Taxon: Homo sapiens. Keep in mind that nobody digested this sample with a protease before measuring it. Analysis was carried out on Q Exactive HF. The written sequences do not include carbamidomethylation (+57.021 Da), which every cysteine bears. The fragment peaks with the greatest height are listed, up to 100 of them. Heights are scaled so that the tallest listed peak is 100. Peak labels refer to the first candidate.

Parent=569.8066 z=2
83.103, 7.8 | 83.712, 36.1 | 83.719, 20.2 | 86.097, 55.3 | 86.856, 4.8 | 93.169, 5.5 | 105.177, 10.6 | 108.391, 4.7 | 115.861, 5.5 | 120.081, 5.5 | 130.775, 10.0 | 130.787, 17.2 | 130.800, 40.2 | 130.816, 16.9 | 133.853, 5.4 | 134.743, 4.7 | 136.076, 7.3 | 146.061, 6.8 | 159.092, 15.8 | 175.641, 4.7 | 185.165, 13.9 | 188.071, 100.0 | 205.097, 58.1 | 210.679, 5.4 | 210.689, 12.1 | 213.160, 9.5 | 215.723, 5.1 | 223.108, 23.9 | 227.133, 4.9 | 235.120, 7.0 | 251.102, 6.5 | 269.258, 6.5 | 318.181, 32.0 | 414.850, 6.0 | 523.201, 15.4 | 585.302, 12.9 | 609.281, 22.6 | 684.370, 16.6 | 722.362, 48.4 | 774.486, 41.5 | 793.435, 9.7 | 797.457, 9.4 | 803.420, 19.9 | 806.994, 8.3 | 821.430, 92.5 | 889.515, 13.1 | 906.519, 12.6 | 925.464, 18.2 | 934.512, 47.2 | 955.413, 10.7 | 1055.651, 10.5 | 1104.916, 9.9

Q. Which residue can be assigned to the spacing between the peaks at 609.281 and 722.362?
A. Observed 113.081, residue mass 113.084, matched to leucine or isoleucine (L/I).

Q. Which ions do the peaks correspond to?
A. 205.097 [y1], 318.181 [y2], 235.120 [b2], 609.281 [b5], 722.362 [b6], 821.430 [b7], 934.512 [b8], 803.420 [b7-H2O], 793.435 [a7], 906.519 [a8], 185.165 [internal-IV-CO], 213.160 [internal-IV], 585.302 [internal-PPNYI], 684.370 [internal-PPNYIV], 86.097 [L/I immonium], 136.076 [Y immonium], 159.092 [W immonium]

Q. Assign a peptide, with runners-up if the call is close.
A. HPPNYIVLW [99%]

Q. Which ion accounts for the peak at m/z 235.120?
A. m/z 235.120, ion b2, the first 2 residues (HP), charge 1+.

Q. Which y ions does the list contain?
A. y1 and y2.